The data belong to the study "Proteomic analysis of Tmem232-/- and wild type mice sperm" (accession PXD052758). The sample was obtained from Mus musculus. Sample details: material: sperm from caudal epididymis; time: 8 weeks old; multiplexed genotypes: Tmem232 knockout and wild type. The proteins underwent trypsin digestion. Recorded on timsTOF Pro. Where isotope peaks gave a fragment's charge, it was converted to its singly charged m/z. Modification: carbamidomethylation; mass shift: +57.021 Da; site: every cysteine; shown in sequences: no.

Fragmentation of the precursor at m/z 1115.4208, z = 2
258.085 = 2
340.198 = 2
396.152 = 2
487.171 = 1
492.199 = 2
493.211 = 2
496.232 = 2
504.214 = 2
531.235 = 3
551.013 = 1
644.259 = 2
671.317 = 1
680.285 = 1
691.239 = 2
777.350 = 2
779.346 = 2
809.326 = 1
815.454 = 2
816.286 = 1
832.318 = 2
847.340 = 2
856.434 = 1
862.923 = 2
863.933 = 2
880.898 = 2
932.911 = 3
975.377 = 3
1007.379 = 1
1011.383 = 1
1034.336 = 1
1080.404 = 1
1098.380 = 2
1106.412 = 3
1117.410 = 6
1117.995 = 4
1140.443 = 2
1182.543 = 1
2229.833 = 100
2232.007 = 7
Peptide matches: {"AFGESSTESDEDEEEGCSHK": "probable, 90%"}
Chemical formula: C87H128N24O43S; Calculated mass: 2228.8288 Da; Mass error: -0.8 ppm; Cleavages seen: 5 of 19; Source protein: E3 ubiquitin-protein ligase PPP1R11 (Ppp1r11, Q8K1L5); Protein positions: 74-93; Taxon: Mus musculus; Measured neutral mass: 2228.827 Da
Peak labels: 531.235 (y(4)); 975.377 (y(8)); 680.285 (b(7)); 809.326 (b(8)); 1011.383 (b(10)); 1106.412 (p-H2O++); 2229.833 (p)